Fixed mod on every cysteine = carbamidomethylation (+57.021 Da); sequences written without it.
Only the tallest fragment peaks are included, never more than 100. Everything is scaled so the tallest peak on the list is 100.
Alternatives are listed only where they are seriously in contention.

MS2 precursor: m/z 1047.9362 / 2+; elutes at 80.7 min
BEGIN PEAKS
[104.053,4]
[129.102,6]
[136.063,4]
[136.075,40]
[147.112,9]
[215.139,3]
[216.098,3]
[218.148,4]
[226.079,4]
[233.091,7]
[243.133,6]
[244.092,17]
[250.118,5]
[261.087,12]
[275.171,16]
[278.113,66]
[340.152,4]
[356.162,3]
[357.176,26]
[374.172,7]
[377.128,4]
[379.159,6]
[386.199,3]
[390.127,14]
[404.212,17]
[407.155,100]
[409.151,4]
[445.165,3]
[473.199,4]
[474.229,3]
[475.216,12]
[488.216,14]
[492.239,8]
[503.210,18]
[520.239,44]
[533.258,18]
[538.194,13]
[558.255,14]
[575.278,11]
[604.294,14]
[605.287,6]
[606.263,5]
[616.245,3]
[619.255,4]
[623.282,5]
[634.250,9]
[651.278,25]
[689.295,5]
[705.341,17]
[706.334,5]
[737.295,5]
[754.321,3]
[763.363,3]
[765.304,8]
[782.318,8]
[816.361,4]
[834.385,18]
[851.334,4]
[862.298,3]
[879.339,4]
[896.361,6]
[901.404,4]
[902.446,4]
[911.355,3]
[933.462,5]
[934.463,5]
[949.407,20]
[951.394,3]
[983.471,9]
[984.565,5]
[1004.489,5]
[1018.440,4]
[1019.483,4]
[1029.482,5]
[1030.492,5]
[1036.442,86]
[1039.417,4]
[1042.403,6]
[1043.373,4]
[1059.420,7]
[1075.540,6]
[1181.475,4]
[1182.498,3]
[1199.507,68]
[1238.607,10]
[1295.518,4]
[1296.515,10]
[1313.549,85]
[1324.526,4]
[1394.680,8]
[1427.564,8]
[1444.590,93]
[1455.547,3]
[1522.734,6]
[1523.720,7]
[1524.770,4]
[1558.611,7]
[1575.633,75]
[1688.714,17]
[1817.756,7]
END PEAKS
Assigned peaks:
y1: 147.11
y2: 218.15
y3: 275.17
y4: 404.21
y5: 533.26
y6: 604.29
y7: 705.34
y8: 834.39
y9: 949.41
y10: 1036.44
y11: 1199.51
y12: 1313.55
y13: 1444.59
y14: 1575.63
y15: 1688.71
y16: 1817.76
b2: 278.11
b3: 407.16
b4: 520.24
b5: 651.28
b6: 782.32
b7: 896.36
b8: 1059.42
y1-H2O: 129.10
y4-H2O: 386.20
y10-H2O: 1018.44
y12-NH3: 1296.52
y13-NH3: 1427.56
y14-NH3: 1558.61
b2-NH3: 261.09
b3-NH3: 390.13
b4-NH3: 503.21
b5-NH3: 634.25
b7-NH3: 879.34
b8-NH3: 1042.40
a2: 250.12
a3: 379.16
a5: 623.28
a6: 754.32
precursor-NH3(2+): 1039.42
internal-EL-CO: 215.14
internal-NE-CO: 216.10
internal-EL: 243.13
internal-NE: 244.09
internal-ELM-H2O: 356.16
internal-NEL: 357.18
internal-ELM: 374.17
internal-MMN: 377.13
internal-MNY: 409.15
internal-NELM: 488.22
imm(M): 104.05
imm(Y): 136.08
Suggested sequence: YNELMMNYSDETAEEGAK
Confidence: 99%
Modified residues: none
Elemental formula: C87H131N21O35S2
Monoisotopic mass: 2093.8558 Da
Precursor mass error: +1.0 ppm
Backbone bonds with an ion: 16 of 17
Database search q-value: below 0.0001
Order not fixed by the main ion series: Y1-N2

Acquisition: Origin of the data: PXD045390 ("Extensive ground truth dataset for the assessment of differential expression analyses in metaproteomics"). Proteins were subjected to digestion with trypsin. Mass spectrometer: Orbitrap Exploris 480. Fragmentation method: HCD.